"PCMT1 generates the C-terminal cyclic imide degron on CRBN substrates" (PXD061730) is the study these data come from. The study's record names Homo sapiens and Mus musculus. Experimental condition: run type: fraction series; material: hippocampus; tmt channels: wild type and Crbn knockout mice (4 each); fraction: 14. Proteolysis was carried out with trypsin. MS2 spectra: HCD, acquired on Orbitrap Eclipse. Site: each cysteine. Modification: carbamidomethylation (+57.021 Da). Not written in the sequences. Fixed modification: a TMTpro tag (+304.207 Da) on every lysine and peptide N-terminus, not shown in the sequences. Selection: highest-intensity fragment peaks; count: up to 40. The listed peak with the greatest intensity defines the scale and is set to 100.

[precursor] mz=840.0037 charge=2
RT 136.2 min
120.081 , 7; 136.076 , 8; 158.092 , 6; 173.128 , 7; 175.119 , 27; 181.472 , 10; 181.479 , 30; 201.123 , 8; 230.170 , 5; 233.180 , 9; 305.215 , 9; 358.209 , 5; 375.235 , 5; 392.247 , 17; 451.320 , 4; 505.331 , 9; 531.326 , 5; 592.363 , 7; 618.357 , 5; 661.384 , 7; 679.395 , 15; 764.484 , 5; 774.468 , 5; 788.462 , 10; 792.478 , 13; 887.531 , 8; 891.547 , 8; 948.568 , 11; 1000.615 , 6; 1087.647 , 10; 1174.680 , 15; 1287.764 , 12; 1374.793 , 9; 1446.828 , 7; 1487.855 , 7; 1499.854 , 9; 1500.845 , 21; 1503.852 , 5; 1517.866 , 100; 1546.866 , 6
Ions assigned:
  158.09 y1-NH3
  173.13 internal-LS-CO
  175.12 y1
  201.12 internal-LS
  305.22 intact tag
  358.21 y3-NH3
  375.24 y3
  392.25 b1
  505.33 b2
  531.33 y5
  592.36 b3
  618.36 y6
  661.38 b4-H2O
  679.40 b4
  764.48 a5
  774.47 b5-H2O
  788.46 y8
  792.48 b5
  887.53 y9
  891.55 b6
  948.57 b7
  1000.62 y10
  1087.65 y11
  1174.68 y12
  1287.76 y13
Ranked matches:
1. SLSSIVGLSGVSLR	99%
Elemental formula: C67[13C]7H132N18[15N]2O23; Mass error: -1.3 ppm; Backbone bonds with an ion: 11 of 13; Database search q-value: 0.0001; Precursor neutral mass: 1677.993 Da; Order not shown by the fragments: G10-V11, S12-L13